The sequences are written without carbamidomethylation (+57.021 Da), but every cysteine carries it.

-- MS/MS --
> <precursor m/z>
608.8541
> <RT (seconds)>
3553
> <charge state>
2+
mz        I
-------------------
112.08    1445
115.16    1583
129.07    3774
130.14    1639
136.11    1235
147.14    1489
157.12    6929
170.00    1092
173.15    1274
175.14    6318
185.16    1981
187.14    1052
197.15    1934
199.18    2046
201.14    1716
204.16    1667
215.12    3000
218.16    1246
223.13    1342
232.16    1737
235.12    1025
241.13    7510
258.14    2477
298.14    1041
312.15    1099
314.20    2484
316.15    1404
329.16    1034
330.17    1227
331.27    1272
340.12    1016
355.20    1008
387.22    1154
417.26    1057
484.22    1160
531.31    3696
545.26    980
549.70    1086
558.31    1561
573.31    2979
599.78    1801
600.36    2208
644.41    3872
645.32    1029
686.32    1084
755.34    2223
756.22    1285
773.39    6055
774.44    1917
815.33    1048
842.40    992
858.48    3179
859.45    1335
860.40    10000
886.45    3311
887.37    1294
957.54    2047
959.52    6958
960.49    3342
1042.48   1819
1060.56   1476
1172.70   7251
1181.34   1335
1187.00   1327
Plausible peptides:
* TRVSEISIVGR (0.99)
Modifications: none; Precursor mass error: +0.1 ppm; Matched intensity: 63%; From protein: DNA gyrase subunit A (gyrA, P0AES4); Location: 807-817
Peak identities: 157.12 -> y1-H2O; 175.14 -> y1; 215.12 -> y2-NH3; 232.16 -> y2; 241.13 -> b2-NH3; 258.14 -> b2; 314.20 -> y3-NH3; 329.16 -> a3; 331.27 -> y3; 340.12 -> b3-NH3; 387.22 -> y7 2+ or b7 2+; 531.31 -> y5; 545.26 -> a5; 558.31 -> y10 2+; 573.31 -> b5; 599.78 -> parent-H2O 2+; 644.41 -> y6; 645.32 -> y6 M+1; 686.32 -> b6; 755.34 -> b7-H2O; 756.22 -> b7-H2O M+1; 773.39 -> y7; 774.44 -> y7 M+1; 842.40 -> y8-H2O; 860.40 -> y8; 886.45 -> b8; 887.37 -> b8 M+1; 957.54 -> a9; 959.52 -> y9; 960.49 -> y9 M+1; 1042.48 -> b10

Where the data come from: This sample is of Escherichia coli origin. The study compares the proteome of an ancestral methanol-dependent Escherichia coli strain (BW25113 ΔfrmA ΔtpiA expressing mdh, hps and phi) grown on methanol plus pyruvate with that of an evolved synthetic methylotroph grown on methanol alone. Five biological replicate cultures per strain were harvested at mid-exponential phase and analysed by label-free proteomics. Experimental condition: material: cells. Digestion was done with trypsin. Spectra were acquired on Orbitrap Fusion Lumos. Fragments were measured at unit resolution, so match them within 0.5 m/z.